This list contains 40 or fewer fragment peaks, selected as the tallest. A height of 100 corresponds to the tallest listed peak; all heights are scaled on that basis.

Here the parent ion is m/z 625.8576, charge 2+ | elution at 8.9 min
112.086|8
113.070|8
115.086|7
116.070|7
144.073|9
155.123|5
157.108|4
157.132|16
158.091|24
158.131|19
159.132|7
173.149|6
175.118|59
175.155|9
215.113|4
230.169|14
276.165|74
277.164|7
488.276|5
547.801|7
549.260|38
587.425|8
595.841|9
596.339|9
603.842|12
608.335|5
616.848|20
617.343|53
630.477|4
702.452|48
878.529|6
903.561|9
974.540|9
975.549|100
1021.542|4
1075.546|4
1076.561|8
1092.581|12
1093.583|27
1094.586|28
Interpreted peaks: b5 975.549, y2 276.165, y1 175.118, p-NH3²⁺ 617.343, b2 702.452, y5 549.260, y1-NH3 158.091, p-H2O²⁺ 616.848, cleaved tag 230.169, imm R-NH3 112.086, b1 587.425, b5²⁺ 488.276, y1-H2O 157.108
Matches:
  [+229.1629]-K[+229.1629]DTGDTR [fairly confident]
Modifications: a TMT 6/10/11-plex tag on the N-terminus and a TMT 6/10/11-plex tag on K1
Elemental formula: C46[13C]8H93N13[15N]2O18
Monoisotopic mass: 1249.7032 Da
Precursor error: -2.0 ppm
Intensity explained: 64%
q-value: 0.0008

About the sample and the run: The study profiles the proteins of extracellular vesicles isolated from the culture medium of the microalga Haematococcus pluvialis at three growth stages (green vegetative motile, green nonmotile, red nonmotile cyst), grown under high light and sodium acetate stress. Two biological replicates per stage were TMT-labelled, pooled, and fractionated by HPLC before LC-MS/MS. Sample conditions: organism: Haematococcus pluvialis; material: extracellular vesicles from culture medium; treatment: high light (350 µmol/m2/s) and sodium acetate (45 mM) stress; extract: exosome protein extraction kit, tryptic peptides; method: TMT labelling, HPLC fractionation, LC-MS/MS. Digestion of the proteins employed trypsin.